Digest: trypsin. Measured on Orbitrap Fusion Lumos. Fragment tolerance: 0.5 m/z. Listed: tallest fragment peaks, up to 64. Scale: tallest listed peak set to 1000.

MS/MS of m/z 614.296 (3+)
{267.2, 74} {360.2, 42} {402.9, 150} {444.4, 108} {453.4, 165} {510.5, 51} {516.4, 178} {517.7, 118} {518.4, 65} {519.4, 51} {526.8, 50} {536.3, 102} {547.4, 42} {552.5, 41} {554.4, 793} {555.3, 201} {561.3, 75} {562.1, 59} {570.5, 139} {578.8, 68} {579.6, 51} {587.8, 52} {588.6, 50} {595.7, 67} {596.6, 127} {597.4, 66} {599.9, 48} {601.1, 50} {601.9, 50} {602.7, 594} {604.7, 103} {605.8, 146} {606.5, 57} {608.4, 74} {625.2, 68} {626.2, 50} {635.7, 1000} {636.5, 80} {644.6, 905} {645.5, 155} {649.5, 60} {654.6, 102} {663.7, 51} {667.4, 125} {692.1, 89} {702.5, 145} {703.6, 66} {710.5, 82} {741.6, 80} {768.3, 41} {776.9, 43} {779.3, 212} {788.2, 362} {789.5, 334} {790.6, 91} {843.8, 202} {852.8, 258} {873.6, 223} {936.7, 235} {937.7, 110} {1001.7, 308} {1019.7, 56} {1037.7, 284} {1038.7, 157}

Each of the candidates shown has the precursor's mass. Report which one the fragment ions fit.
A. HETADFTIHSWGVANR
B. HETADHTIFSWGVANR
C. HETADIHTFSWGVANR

Select C (HETADIHTFSWGVANR). The b and y ions that match come to 15 for A, 17 for B and 22 for C.

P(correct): 99%
Assigned peaks: y3 (360.2), y5 (516.4), y6 (702.5), y7 (789.5), y8 (936.7), y9 (1037.7), y10^2 (587.8), y11^2 (644.6), y14^2 (788.2), y15^2 (852.8), b2 (267.2), b5 (554.4), b6 (667.4), b7^2 (402.9), b8^2 (453.4), b9^2 (526.8), b10^2 (570.5), b11^2 (663.7), b12^2 (692.1), b13^2 (741.6), b14^2 (776.9), y11-H2O^2 (635.7), y15-H2O^2 (843.8), b5-H2O (536.3), b8-H2O^2 (444.4), b10-H2O^2 (561.3), b11-H2O^2 (654.6), b5+i (555.3), y6+i (703.6), y7+i (790.6), y8+i (937.7), y9+i (1038.7)